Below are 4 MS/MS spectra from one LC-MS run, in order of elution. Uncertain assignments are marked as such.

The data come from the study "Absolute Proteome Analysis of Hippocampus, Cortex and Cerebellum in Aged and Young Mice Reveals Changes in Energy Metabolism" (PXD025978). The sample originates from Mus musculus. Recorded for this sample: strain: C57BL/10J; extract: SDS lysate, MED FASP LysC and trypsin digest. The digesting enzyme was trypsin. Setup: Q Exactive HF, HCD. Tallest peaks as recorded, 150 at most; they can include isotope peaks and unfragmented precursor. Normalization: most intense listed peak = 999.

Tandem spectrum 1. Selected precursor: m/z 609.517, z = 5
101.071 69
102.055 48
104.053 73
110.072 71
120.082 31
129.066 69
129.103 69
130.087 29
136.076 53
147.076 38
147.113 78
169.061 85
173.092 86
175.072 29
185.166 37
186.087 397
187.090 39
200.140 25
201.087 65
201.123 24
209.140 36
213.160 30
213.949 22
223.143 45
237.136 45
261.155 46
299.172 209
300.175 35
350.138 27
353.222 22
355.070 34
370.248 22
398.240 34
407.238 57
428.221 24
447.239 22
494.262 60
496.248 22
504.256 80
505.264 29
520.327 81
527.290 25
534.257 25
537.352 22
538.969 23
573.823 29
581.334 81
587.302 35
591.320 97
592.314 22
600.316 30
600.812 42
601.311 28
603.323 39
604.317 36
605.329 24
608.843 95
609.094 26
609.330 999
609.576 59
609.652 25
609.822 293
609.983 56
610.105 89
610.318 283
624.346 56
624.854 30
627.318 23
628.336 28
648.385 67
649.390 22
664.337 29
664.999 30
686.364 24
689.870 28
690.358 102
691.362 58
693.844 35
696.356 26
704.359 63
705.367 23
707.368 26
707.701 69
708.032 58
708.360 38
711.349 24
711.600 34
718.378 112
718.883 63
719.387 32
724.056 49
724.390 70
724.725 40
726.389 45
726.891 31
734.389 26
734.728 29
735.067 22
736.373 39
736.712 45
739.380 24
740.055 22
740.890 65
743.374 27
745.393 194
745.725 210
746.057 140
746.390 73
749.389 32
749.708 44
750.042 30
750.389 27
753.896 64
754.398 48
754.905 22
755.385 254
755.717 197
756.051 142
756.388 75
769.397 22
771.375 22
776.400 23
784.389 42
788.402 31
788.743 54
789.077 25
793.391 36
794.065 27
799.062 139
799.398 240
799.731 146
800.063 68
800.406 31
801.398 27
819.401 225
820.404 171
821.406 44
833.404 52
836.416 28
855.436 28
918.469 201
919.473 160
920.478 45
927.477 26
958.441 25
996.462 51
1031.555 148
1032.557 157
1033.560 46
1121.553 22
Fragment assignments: 573.823 (y10^2), 624.346 (y11^2), 689.870 (y12^2), 718.378 (y13^2), 753.896 (y14^2), 707.368 (y20^3), 736.373 (y21^3), 755.385 (y22^3), 799.062 (y23^3), 237.136 (b2), 407.238 (b4), 520.327 (b5), 648.385 (b6), 201.123 (y2-H2O), 745.393 (y14-NH3^2), 696.356 (b14-NH3^2), 209.140 (a2), 299.172 (internal GLQ), 101.071 (immonium Q), 104.053 (immonium M), 110.072 (immonium H), 136.076 (immonium Y), 300.175 (internal GLQ iso1), 649.390 (b6 iso1), 707.701 (y20^3 iso1), 708.032 (y20^3 iso2), 708.360 (y20^3 iso3), 718.883 (y13^2 iso1), 719.387 (y13^2 iso2), 736.712 (y21^3 iso1), 754.398 (y14^2 iso1), 754.905 (y14^2 iso2), 755.717 (y22^3 iso1), 756.051 (y22^3 iso2), 756.388 (y22^3 iso3), 799.398 (y23^3 iso1), 799.731 (y23^3 iso2), 800.063 (y23^3 iso3)
Potential peptides: {"HVIGLQMGSNRGASQAGMTGYGRPRQIIS picked at isotope +1": 0.75, "HVIGLQMGSN(deam)RGASQAGMTGYGRPRQIIS": 0.10, "anything else": 0.15}

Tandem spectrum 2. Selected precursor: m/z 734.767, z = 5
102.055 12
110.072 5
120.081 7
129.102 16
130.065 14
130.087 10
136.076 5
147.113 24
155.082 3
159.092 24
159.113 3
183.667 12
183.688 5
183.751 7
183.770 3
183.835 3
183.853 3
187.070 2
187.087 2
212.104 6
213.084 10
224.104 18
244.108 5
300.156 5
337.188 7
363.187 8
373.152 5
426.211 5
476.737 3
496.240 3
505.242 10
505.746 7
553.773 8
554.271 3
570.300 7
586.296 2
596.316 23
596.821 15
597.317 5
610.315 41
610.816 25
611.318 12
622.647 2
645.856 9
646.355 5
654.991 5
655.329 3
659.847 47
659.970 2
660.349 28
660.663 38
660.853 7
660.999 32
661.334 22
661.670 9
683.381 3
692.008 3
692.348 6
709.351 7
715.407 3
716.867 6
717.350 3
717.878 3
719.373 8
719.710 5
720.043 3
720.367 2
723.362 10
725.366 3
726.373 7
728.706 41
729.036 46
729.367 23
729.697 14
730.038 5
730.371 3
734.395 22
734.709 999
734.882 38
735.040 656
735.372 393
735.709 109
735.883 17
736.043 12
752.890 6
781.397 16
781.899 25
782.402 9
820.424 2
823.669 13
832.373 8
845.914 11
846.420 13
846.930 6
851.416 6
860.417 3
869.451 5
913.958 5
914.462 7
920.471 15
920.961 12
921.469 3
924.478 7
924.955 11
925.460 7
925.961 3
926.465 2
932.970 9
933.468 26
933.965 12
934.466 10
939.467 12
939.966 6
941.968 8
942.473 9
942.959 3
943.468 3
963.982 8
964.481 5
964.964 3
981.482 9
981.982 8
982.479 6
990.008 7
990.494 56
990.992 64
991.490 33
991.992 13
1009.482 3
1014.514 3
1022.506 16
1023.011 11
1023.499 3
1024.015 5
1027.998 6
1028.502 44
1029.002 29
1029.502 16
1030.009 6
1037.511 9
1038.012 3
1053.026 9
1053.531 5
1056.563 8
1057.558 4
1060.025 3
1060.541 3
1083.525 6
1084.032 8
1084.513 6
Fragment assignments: 147.113 (y1), 570.300 (y5), 683.381 (y6), 941.968 (y17^2), 990.494 (y18^2), 660.663 (y18^3), 1083.525 (y20^2), 586.296 (b6), 723.362 (b7), 851.416 (b8), 426.211 (b8^2), 476.737 (b9^2), 1009.482 (b10), 505.242 (b10^2), 553.773 (b11^2), 610.315 (b12^2), 659.847 (b13^2), 752.890 (b14^2), 781.397 (b15^2), 845.914 (b16^2), 129.102 (y1-H2O), 130.087 (y1-NH3), 932.970 (y17-H2O^2), 981.482 (y18-H2O^2), 496.240 (b10-H2O^2), 913.958 (b18-H2O^2), 964.964 (b19-NH3^2), 155.082 (internal GP), 187.070 (internal GE), 244.108 (internal WG), 373.152 (internal WGE), 102.055 (immonium E), 110.072 (immonium H), 120.081 (immonium F), 136.076 (immonium Y), 159.092 (immonium W), 505.746 (b10^2 iso1), 554.271 (b11^2 iso1), 610.816 (b12^2 iso1), 611.318 (b12^2 iso2), 660.349 (b13^2 iso1), 660.853 (b13^2 iso2), 660.999 (y18^3 iso1), 661.334 (y18^3 iso2), 661.670 (y18^3 iso3), 781.899 (b15^2 iso1), 782.402 (b15^2 iso2), 846.420 (b16^2 iso1), 914.462 (b18-H2O^2 iso1), 942.473 (y17^2 iso1), 981.982 (y18-H2O^2 iso1), 982.479 (y18-H2O^2 iso2), 990.992 (y18^2 iso1), 991.490 (y18^2 iso2), 991.992 (y18^2 iso3), 1084.032 (y20^2 iso1)
Potential peptides: {"SGARVDHQTGPIVWGEPGTN(-nh3)GQHAFYQLIHQGTK": 0.25, "SGARVDHQTGPIVWGEPGTNGQ(-nh3)HAFYQLIHQGTK": 0.05, "anything else": 0.70}

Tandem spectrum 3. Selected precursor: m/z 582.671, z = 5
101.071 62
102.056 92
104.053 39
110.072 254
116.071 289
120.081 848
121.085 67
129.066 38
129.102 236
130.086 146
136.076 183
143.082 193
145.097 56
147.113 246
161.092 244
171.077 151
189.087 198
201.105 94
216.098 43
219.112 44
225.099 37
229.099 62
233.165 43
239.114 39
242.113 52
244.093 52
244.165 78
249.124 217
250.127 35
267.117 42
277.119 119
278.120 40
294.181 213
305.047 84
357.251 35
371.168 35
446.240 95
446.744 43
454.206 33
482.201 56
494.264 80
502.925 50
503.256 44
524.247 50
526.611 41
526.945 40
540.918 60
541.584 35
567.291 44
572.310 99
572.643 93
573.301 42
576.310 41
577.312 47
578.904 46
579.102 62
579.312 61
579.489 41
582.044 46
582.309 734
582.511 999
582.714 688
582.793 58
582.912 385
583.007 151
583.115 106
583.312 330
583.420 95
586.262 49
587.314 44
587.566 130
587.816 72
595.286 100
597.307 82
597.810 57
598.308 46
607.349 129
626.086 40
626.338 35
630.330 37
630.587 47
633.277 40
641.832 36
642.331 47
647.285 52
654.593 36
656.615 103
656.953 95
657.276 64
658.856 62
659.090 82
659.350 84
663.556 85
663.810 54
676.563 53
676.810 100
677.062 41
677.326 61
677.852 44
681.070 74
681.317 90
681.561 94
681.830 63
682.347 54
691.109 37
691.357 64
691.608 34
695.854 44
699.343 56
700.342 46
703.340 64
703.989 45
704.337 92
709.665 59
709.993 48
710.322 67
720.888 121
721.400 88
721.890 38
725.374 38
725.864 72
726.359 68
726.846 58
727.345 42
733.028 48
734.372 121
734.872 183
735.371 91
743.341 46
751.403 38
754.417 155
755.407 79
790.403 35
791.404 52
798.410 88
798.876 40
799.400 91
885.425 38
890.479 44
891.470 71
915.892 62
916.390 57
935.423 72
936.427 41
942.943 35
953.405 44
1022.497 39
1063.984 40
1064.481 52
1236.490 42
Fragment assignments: 147.113 (y1), 294.181 (y2), 494.264 (y4), 607.349 (y5), 754.417 (y6), 891.470 (y7), 446.240 (y7^2), 502.925 (y12^3), 1063.984 (y18^2), 709.665 (y18^3), 189.087 (b2), 129.102 (y1-H2O), 130.086 (y1-NH3), 171.077 (b2-H2O), 242.113 (b3-H2O), 161.092 (a2), 244.093 (internal AGD), 102.056 (immonium E), 104.053 (immonium M), 110.072 (immonium H), 120.081 (immonium F), 121.085 (immonium F iso1), 446.744 (y7^2 iso1), 503.256 (y12^3 iso1), 709.993 (y18^3 iso1), 710.322 (y18^3 iso2), 1064.481 (y18^2 iso1)
Potential peptides: {"STAGDTHLGGEDFDNRMVN(deam)HFIAEFK": 0.45, "STAGDTHLGGEDFDN(deam)RMVNHFIAEFK": 0.35, "anything else": 0.20}

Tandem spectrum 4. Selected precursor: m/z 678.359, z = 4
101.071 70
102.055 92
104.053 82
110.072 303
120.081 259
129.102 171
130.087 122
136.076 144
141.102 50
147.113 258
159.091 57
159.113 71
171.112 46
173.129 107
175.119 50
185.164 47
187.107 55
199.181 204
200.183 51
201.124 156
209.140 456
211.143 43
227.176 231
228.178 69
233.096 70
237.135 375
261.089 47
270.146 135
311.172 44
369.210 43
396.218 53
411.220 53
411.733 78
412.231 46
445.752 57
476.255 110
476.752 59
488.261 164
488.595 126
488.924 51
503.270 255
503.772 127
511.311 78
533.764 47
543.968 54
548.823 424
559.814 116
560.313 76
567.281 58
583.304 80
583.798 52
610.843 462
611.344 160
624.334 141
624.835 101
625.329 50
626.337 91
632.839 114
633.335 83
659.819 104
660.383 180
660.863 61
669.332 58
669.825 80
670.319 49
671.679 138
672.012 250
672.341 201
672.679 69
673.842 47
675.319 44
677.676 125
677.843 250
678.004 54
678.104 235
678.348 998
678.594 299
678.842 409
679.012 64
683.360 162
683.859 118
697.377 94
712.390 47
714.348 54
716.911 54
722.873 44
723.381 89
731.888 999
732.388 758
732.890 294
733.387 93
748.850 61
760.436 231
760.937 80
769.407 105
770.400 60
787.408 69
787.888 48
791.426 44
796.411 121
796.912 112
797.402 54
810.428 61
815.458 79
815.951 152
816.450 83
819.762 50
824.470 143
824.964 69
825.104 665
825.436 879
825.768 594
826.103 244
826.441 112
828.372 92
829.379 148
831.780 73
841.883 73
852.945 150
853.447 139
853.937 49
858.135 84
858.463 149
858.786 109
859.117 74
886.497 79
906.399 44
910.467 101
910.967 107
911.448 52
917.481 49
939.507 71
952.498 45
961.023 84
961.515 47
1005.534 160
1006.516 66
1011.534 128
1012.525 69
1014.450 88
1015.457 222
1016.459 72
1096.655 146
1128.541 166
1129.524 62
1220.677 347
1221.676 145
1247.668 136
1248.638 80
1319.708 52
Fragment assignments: 175.119 (y1), 567.281 (y5), 723.381 (y6), 411.733 (y7^2), 476.255 (y8^2), 533.764 (y9^2), 583.304 (y10^2), 632.839 (y11^2), 683.360 (y12^2), 731.888 (y13^2), 488.261 (y13^3), 796.411 (y14^2), 852.945 (y15^2), 910.467 (y16^2), 825.104 (y22^3), 858.135 (y23^3), 237.135 (b2), 791.426 (b7), 396.218 (b7^2), 445.752 (b8^2), 1005.534 (b9), 503.270 (b9^2), 559.814 (b10^2), 1247.668 (b11), 624.334 (b11^2), 722.873 (y13-H2O^2), 787.408 (y14-H2O^2), 787.888 (y14-NH3^2), 209.140 (a2), 171.112 (internal AV), 173.129 (internal TV-CO), 201.124 (internal TV), 102.055 (immonium E), 104.053 (immonium M), 110.072 (immonium H), 136.076 (immonium Y), 412.231 (y7^2 iso1), 488.595 (y13^3 iso1), 503.772 (b9^2 iso1), 560.313 (b10^2 iso1), 624.835 (b11^2 iso1), 633.335 (y11^2 iso1), 683.859 (y12^2 iso1), 732.388 (y13^2 iso1), 732.890 (y13^2 iso2), 733.387 (y13^2 iso3), 796.912 (y14^2 iso1), 825.436 (y22^3 iso1), 825.768 (y22^3 iso2), 826.103 (y22^3 iso3), 853.447 (y15^2 iso1), 858.463 (y23^3 iso1), 910.967 (y16^2 iso1)
Potential peptides: {"HVPRAVMVDLEPTVVDEVRAGTYR picked at isotope +1": 0.99}
Molecular formula: C118H193N35O36S; Order not fixed by the main ion series: P3-M7, A20-Y23